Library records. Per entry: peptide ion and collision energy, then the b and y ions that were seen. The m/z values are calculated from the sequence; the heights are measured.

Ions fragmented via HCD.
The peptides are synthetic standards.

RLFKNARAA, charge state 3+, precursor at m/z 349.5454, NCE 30
161.092 [30] "y2" / 270.192 [440] "b2" / 273.182 [20] "b4 2+" / 315.688 [30] "y6 2+" /
317.193 [160] "y3" / 330.203 [70] "b5 2+" / 388.230 [669] "y4" / 417.261 [490] "b3" /
443.772 [20] "b7 2+" / 502.273 [999] "y5" / 545.356 [210] "b4" / 630.368 [90] "y6"

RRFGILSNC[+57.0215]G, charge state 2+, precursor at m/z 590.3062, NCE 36
236.070 [999] "y2" / 313.210 [93] "b2" / 315.695 [93] "b5 2+" / 350.113 [165] "y3" /
372.237 [196] "b6 2+" / 415.753 [247] "b7 2+" / 437.145 [93] "y4" / 472.775 [340] "b8 2+" /
550.229 [41] "y5" / 552.790 [103] "b9 2+" / 630.383 [93] "b5" / 743.468 [62] "b6" /
830.500 [103] "b7" / 944.542 [124] "b8" / 1023.504 [82] "y9"

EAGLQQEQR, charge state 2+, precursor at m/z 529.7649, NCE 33
175.119 [210] "y1" / 201.087 [90] "b2" / 258.108 [190] "b3" / 303.178 [300] "y2" /
344.672 [60] "y5 2+" / 371.193 [20] "b4" / 401.214 [30] "y6 2+" / 432.220 [300] "y3" /
465.244 [20] "y8 2+" / 499.251 [20] "b5" / 560.279 [849] "y4" / 688.337 [999] "y5" /
801.421 [110] "y6" / 858.443 [549] "y7" / 929.480 [30] "y8"

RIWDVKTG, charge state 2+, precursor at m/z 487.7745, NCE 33
177.087 [180] "y2" / 270.192 [20] "b2" / 305.182 [60] "y3" / 404.250 [30] "y4" /
450.259 [130] "b7 2+" / 456.272 [30] "b3" / 571.299 [999] "b4" / 670.367 [290] "b5" /
798.462 [210] "b6"

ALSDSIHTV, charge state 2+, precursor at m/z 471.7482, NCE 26
110.071 [20] "imm(H)" / 185.128 [360] "b2" / 219.134 [30] "y2" / 272.160 [40] "b3" /
356.193 [170] "y3" / 379.688 [20] "y7 2+" / 436.230 [40] "y8 2+" / 469.277 [30] "y4" /
556.309 [100] "y5" / 671.336 [120] "y6" / 758.368 [999] "y7" / 871.452 [30] "y8"

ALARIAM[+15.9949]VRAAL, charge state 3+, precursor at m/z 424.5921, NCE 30
132.102 [50] "y1" / 185.128 [80] "b2" / 203.139 [10] "y2" / 412.267 [30] "b4" /
430.277 [20] "y4" / 499.800 [30] "b9 2+" / 508.805 [40] "y9 2+" / 525.351 [30] "b5" /
529.346 [50] "y5" / 535.319 [70] "b10 2+" / 544.324 [999] "y10 2+" / 570.837 [60] "b11 2+" /
596.388 [10] "b6" / 600.866 [210] "y11 2+" / 676.381 [20] "y6" / 747.418 [10] "y7"